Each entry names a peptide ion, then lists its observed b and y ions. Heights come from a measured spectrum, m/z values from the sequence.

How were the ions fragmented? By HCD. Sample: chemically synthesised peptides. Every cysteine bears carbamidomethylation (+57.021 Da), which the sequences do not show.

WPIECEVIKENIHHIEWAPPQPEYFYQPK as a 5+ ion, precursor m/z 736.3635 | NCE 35
- add_peak(147.113, 380) y(1)
- add_peak(244.166, 846) y(2)
- add_peak(284.139, 185) b(2)
- add_peak(372.224, 110) y(3)
- add_peak(397.223, 138) b(3)
- add_peak(526.266, 62) b(4)
- add_peak(535.287, 384) y(4)
- add_peak(536.261, 587) y(8) 2+
- add_peak(595.963, 172) b(14) 3+
- add_peak(633.658, 99) b(15) 3+
- add_peak(676.672, 549) b(16) 3+
- add_peak(677.332, 413) y(16) 3+
- add_peak(682.356, 365) y(5)
- add_peak(697.343, 79) y(11) 2+
- add_peak(738.698, 381) b(17) 3+
- add_peak(756.382, 90) b(12) 2+
- add_peak(762.377, 792) b(18) 3+
- add_peak(824.911, 147) b(13) 2+
- add_peak(825.901, 113) y(13) 2+
- add_peak(845.419, 689) y(6)
- add_peak(893.441, 203) b(14) 2+
- add_peak(974.462, 244) y(7)
- add_peak(1014.504, 341) b(16) 2+
- add_peak(1015.494, 182) y(16) 2+
- add_peak(1027.492, 195) b(8)
- add_peak(1071.515, 999) y(8)
- add_peak(1143.062, 143) b(18) 2+

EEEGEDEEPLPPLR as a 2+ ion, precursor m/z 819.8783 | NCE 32
- add_peak(175.119, 70) y(1)
- add_peak(259.092, 143) b(2)
- add_peak(288.203, 10) y(2)
- add_peak(385.256, 126) y(3)
- add_peak(388.135, 29) b(3)
- add_peak(445.157, 21) b(4)
- add_peak(482.309, 999) y(4)
- add_peak(574.199, 16) b(5)
- add_peak(595.393, 29) y(5)
- add_peak(689.226, 35) b(6)
- add_peak(692.445, 847) y(6)
- add_peak(818.269, 22) b(7)
- add_peak(821.488, 197) y(7)
- add_peak(947.311, 11) b(8)
- add_peak(950.531, 167) y(8)
- add_peak(1044.364, 5) b(9)
- add_peak(1065.557, 273) y(9)
- add_peak(1157.448, 14) b(10)
- add_peak(1194.600, 64) y(10)
- add_peak(1251.622, 221) y(11)
- add_peak(1380.664, 106) y(12)

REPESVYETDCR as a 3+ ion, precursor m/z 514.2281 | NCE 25
- add_peak(175.119, 31) y(1)
- add_peak(225.592, 6) y(3) 2+
- add_peak(256.627, 9) b(4) 2+
- add_peak(276.116, 40) y(4) 2+
- add_peak(286.151, 28) b(2)
- add_peak(300.143, 32) b(5) 2+
- add_peak(335.150, 242) y(2)
- add_peak(340.637, 14) y(5) 2+
- add_peak(349.677, 34) b(6) 2+
- add_peak(383.204, 8) b(3)
- add_peak(422.169, 232) y(6) 2+
- add_peak(431.209, 42) b(7) 2+
- add_peak(450.177, 145) y(3)
- add_peak(471.703, 11) y(7) 2+
- add_peak(495.730, 25) b(8) 2+
- add_peak(512.246, 100) b(4)
- add_peak(546.254, 13) b(9) 2+
- add_peak(551.224, 599) y(4)
- add_peak(599.278, 491) b(5)
- add_peak(680.267, 563) y(5)
- add_peak(698.347, 999) b(6)
- add_peak(843.330, 480) y(6)
- add_peak(861.410, 154) b(7)
- add_peak(942.399, 11) y(7)
- add_peak(990.453, 41) b(8)
- add_peak(1029.431, 4) y(8)
- add_peak(1091.500, 3) b(9)

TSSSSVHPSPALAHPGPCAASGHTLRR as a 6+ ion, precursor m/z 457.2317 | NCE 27
- add_peak(175.119, 112) y(1)
- add_peak(189.087, 264) b(2)
- add_peak(276.160, 47) y(7) 3+
- add_peak(299.839, 90) y(8) 3+
- add_peak(341.709, 26) y(5) 2+
- add_peak(370.220, 134) y(6) 2+
- add_peak(392.185, 25) b(8) 2+
- add_peak(413.736, 999) y(7) 2+
- add_peak(428.219, 42) y(12) 3+
- add_peak(449.254, 820) y(8) 2+
- add_peak(453.893, 47) b(14) 3+
- add_peak(460.570, 216) y(13) 3+
- add_peak(484.773, 514) y(9) 2+
- add_peak(505.251, 142) b(16) 3+
- add_peak(506.257, 48) y(14) 3+
- add_peak(537.602, 68) b(17) 3+
- add_peak(564.788, 63) y(10) 2+
- add_peak(567.630, 59) y(16) 3+
- add_peak(576.288, 39) b(12) 2+
- add_peak(590.946, 52) b(18) 3+
- add_peak(611.807, 43) b(13) 2+
- add_peak(613.315, 56) y(11) 2+
- add_peak(623.660, 130) y(18) 3+
- add_peak(638.304, 81) b(20) 3+
- add_peak(641.825, 57) y(12) 2+
- add_peak(685.022, 105) y(20) 3+
- add_peak(690.352, 195) y(13) 2+

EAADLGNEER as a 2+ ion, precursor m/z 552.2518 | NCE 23
- add_peak(175.119, 36) y(1)
- add_peak(201.087, 107) b(2)
- add_peak(272.124, 37) b(3)
- add_peak(304.162, 60) y(2)
- add_peak(359.180, 40) y(6) 2+
- add_peak(387.151, 70) b(4)
- add_peak(416.693, 53) y(7) 2+
- add_peak(433.204, 72) y(3)
- add_peak(452.212, 92) y(8) 2+
- add_peak(487.731, 28) y(9) 2+
- add_peak(500.235, 82) b(5)
- add_peak(547.247, 121) y(4)
- add_peak(557.257, 11) b(6)
- add_peak(604.269, 999) y(5)
- add_peak(671.299, 5) b(7)
- add_peak(717.353, 293) y(6)
- add_peak(800.342, 8) b(8)
- add_peak(832.380, 226) y(7)
- add_peak(903.417, 228) y(8)
- add_peak(929.385, 6) b(9)
- add_peak(974.454, 10) y(9)

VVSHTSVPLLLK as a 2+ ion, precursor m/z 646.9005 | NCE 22
- add_peak(147.113, 106) y(1)
- add_peak(199.144, 64) b(2)
- add_peak(260.197, 131) y(2)
- add_peak(286.176, 28) b(3)
- add_peak(373.281, 39) y(3)
- add_peak(404.222, 16) b(8) 2+
- add_peak(423.235, 125) b(4)
- add_peak(460.764, 23) b(9) 2+
- add_peak(504.316, 278) y(9) 2+
- add_peak(517.306, 52) b(10) 2+
- add_peak(524.283, 123) b(5)
- add_peak(547.832, 999) y(10) 2+
- add_peak(583.418, 157) y(5)
- add_peak(597.366, 130) y(11) 2+
- add_peak(611.315, 33) b(6)
- add_peak(682.486, 36) y(6)
- add_peak(710.383, 114) b(7)
- add_peak(769.518, 174) y(7)
- add_peak(870.566, 217) y(8)
- add_peak(920.520, 76) b(9)
- add_peak(1007.625, 35) y(9)
- add_peak(1033.604, 113) b(10)
- add_peak(1094.657, 130) y(10)
- add_peak(1146.688, 82) b(11)